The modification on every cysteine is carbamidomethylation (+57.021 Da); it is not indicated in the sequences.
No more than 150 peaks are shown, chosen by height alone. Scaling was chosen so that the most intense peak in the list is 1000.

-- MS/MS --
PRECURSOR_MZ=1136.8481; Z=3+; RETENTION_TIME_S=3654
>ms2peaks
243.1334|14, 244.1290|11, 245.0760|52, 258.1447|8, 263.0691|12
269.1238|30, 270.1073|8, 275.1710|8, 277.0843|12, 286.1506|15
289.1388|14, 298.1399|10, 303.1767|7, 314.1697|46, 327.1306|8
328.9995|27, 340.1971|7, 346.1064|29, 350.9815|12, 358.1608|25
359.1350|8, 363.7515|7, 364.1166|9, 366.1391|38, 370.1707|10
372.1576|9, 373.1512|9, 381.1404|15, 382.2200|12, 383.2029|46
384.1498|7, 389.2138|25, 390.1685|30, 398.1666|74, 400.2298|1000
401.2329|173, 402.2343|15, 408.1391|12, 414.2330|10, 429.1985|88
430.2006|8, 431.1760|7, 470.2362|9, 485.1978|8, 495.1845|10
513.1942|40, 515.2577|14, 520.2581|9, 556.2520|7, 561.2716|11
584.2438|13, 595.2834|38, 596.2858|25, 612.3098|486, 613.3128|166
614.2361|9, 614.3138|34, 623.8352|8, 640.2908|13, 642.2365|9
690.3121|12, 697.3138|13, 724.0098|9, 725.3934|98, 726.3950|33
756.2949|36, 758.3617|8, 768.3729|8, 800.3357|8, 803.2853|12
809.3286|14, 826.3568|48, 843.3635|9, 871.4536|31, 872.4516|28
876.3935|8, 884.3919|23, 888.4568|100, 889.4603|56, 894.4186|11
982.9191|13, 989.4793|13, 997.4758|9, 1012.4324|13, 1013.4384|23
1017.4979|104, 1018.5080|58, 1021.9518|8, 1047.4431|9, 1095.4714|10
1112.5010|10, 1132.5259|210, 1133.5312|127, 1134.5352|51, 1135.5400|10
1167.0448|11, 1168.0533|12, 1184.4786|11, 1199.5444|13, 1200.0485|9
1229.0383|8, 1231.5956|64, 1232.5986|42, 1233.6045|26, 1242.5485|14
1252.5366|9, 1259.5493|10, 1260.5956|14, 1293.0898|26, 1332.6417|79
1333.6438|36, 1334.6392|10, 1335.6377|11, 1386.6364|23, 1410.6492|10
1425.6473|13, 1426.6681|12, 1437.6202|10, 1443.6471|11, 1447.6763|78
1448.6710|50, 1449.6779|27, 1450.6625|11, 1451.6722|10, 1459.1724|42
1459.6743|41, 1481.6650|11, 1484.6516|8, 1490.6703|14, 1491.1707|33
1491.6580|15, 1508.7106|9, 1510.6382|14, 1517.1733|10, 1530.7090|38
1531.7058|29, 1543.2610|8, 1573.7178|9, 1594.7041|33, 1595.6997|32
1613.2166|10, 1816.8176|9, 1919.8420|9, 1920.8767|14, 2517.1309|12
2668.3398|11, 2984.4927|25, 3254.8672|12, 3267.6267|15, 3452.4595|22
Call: ALEDPNGEWGDKIM[Oxidation]ELM[Oxidation]DTVDEYIPDPQR
Conf.: 99%
Alternative assignments: none in contention
Calculated mass: 3407.5174 Da
Precursor mass error: +1.5 ppm
Intensity explained: 79%
Cleavages seen: 19 of 28
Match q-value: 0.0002
Source protein: Elongation factor Tu (tuf, C7GG86)
Protein positions: 177-205
Order not shown by the fragments: A1-E3, P5-N6, G10-D11, K12-L16, Q28-R29
Interpreted peaks:
243.1334	int LE
244.1290	int DK
245.0760	int ED
263.0691	int M[Oxidation]D
269.1238	int PNG
277.0843	int M[Oxidation]E
286.1506	y2-NH3+
303.1767	y2+
314.1697	b3+
327.1306	int DPN
346.1064	int M[Oxidation]DT-H2O
358.1608	int LED
359.1350	int WGD
364.1166	int M[Oxidation]DT
372.1576	int IM[Oxidation]E-H2O
373.1512	int GEW
382.2200	y3-H2O+
383.2029	y3-NH3+
384.1498	int DPNG
390.1685	int IM[Oxidation]E
398.1666	int PNGE
400.2298	y3+
401.2329	y3+ M+1
402.2343	y3+ M+2
408.1391	int DEY
414.2330	int GDKI
429.1985	b4+
430.2006	b4+ M+1
431.1760	int DTVD
515.2577	y4+
584.2438	int PNGEW
595.2834	y5-NH3+
596.2858	y5-NH3+ M+1
612.3098	y5+
613.3128	y5+ M+1
614.3138	y5+ M+2
640.2908	b6+
697.3138	b7+
725.3934	y6+
726.3950	y6+ M+1
809.3286	b8-NH3+
826.3568	b8+
888.4568	y7+
889.4603	y7+ M+1
1012.4324	b9+
1017.4979	y8+
1018.5080	y8+ M+1
1132.5259	y9+
1133.5312	y9+ M+1
1134.5352	y9+ M+2
1135.5400	y9+ M+3
1184.4786	b11+
1231.5956	y10+
1232.5986	y10+ M+1
1233.6045	y10+ M+2
1252.5366	b22-NH3++
1332.6417	y11+
1333.6438	y11+ M+1
1334.6392	y11+ M+2
1335.6377	y11+ M+3
1447.6763	y12+
1448.6710	y12+ M+1
1449.6779	y12+ M+2
1481.6650	y25-H2O++
1490.6703	y25++
1491.1707	y25++ M+1
1530.7090	y13-CH4SO+
1531.7058	y13-CH4SO+ M+1
1594.7041	y13+
1595.6997	y13+ M+1

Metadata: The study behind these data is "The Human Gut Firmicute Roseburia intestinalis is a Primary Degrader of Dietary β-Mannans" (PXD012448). The biological source of the sample is Roseburia intestinalis L1-82. Sample details: strain: L1-82; genome: PRJNA30005; medium: YCFA with 0.5% acetylated galactoglucomannan; time: mid-exponential phase. Protein digestion was performed with trypsin. MS2 spectra: HCD, acquired on Q Exactive.